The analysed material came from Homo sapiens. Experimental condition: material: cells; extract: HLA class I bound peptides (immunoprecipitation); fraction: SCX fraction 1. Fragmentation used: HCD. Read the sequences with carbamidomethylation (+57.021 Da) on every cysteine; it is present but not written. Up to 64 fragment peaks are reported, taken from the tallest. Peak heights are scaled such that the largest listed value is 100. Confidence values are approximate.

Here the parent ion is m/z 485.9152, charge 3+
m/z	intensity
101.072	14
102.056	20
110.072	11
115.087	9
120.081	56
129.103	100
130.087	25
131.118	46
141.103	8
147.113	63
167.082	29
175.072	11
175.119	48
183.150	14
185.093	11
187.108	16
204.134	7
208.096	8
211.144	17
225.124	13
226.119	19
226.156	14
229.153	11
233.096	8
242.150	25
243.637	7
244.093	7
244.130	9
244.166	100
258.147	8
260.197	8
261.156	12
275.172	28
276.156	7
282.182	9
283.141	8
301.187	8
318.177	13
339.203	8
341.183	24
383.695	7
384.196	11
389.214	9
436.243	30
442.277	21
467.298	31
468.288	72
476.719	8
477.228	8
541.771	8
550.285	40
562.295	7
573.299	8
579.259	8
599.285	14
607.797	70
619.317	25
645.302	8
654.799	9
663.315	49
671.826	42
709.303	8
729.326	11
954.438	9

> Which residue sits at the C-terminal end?
Lysine [K].

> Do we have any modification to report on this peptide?
No modification to report.

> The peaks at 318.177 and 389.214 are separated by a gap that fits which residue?
The residue matching the gap of 71.037 is alanine (A), residue mass 71.037.

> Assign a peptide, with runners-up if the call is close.
LQDQRQNSPAGNK
Match confidence: almost certain, 99%

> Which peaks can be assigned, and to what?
[(129.103, "y1-H2O"), (607.797, "y11²⁺"), (147.113, "y1"), (663.315, "y12-NH3²⁺"), (671.826, "y12²⁺"), (550.285, "y10²⁺"), (242.150, "b2"), (130.087, "y1-NH3"), (226.119, "int. PAG"), (101.072, "immonium Q"), (599.285, "y11-NH3²⁺"), (225.124, "b2-NH3"), (318.177, "y3"), (261.156, "y2"), (244.130, "y2-NH3"), (389.214, "y4"), (541.771, "y10-NH3²⁺"), (573.299, "y6"), (477.228, "b8-NH3²⁺"), (243.637, "y5²⁺")]